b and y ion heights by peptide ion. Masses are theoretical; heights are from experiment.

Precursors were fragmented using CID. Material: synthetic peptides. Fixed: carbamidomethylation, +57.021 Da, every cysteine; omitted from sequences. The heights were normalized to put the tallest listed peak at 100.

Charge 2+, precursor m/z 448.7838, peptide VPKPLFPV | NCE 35
197.128	5	b2
215.139	46	y2
325.223	5	b3
362.207	7	y3
390.244	27	b7^2+
399.250	100	y7^2+
422.276	2	b4
535.360	2	b5
572.344	3	y5
682.429	57	b6
700.439	11	y6
797.492	12	y7

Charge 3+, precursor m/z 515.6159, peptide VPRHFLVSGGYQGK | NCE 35
204.134	2	y2
305.153	7	y6^2+
319.182	17	b5^2+
332.193	1	y3
348.669	7	y7^2+
353.230	1	b3
375.724	100	b6^2+
398.203	7	y8^2+
425.258	96	b7^2+
454.745	3	y9^2+
468.774	31	b8^2+
490.288	13	b4
495.256	4	y4
497.285	21	b9^2+
525.796	2	b10^2+
528.280	1	y10^2+
552.278	12	y5
596.809	1	y11^2+
607.327	3	b11^2+
609.299	39	y6
637.357	13	b5
671.357	7	b12^2+
674.860	2	y12^2+
696.331	87	y7
699.867	4	b13^2+
723.386	8	y13^2+
750.441	18	b6
795.400	44	y8
849.509	6	b7
908.484	3	y9

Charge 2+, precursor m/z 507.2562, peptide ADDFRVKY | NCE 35
182.081	25	y1
187.071	15	b2
302.098	14	b3
303.138	2	b5^2+
310.176	10	y2
356.711	37	y5^2+
409.245	5	y3
414.224	100	y6^2+
416.719	23	b7^2+
449.167	3	b4
471.738	22	y7^2+
565.346	8	y4
605.268	13	b5
704.336	38	b6
712.414	20	y5
827.441	15	y6
832.431	38	b7
942.468	2	y7